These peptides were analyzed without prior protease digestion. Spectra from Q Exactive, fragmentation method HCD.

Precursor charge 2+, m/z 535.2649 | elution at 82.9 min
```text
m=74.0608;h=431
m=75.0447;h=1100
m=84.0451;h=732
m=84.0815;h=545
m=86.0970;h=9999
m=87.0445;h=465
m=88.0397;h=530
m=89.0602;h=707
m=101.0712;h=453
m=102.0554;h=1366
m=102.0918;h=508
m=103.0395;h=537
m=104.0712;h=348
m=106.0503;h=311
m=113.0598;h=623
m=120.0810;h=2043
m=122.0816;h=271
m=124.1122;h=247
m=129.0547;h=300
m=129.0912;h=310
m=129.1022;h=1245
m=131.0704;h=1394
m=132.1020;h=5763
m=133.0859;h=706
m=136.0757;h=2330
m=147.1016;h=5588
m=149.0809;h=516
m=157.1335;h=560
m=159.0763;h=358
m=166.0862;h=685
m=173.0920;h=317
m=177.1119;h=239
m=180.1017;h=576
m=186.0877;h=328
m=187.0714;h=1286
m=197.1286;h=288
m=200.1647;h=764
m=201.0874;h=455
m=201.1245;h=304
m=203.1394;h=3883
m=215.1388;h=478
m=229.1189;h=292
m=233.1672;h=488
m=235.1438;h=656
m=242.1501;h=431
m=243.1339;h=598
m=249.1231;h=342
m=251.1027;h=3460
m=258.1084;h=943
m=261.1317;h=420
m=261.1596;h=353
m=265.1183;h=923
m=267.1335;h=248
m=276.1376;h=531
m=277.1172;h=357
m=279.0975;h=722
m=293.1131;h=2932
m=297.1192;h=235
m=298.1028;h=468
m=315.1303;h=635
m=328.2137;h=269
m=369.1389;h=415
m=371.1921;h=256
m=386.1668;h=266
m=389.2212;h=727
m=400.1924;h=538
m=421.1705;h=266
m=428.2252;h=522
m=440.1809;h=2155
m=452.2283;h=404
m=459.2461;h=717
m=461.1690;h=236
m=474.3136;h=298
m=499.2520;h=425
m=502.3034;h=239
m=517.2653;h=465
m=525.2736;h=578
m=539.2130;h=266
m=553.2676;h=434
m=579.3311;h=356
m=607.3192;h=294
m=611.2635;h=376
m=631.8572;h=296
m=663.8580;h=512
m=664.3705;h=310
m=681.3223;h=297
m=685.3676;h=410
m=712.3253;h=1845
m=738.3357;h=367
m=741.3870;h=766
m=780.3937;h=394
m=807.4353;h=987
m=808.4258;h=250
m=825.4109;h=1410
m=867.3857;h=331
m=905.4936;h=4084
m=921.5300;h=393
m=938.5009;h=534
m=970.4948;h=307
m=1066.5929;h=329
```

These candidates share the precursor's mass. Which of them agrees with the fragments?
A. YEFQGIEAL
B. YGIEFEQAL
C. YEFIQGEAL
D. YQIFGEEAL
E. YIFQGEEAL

Answer: C, YEFIQGEAL. Matched b and y ions by option: 6 for A, 4 for B, 9 for C, 4 for D and 4 for E.

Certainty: 0.99
Annotated peaks: [(132.1020, "y1"), (203.1394, "y2"), (517.2653, "y5"), (293.1131, "b2"), (440.1809, "b3"), (553.2676, "b4"), (681.3223, "b5"), (738.3357, "b6"), (867.3857, "b7"), (371.1921, "y4-H2O"), (499.2520, "y5-H2O"), (265.1183, "a2"), (525.2736, "a4"), (258.1084, "internal-GEA"), (297.1192, "internal-QGE-H2O"), (315.1303, "internal-QGE"), (386.1668, "internal-QGEA"), (389.2212, "internal-FIQ"), (84.0451, "immonium E-H2O"), (86.0970, "immonium L/I"), (101.0712, "immonium Q"), (102.0554, "immonium E"), (120.0810, "immonium F"), (136.0757, "immonium Y")]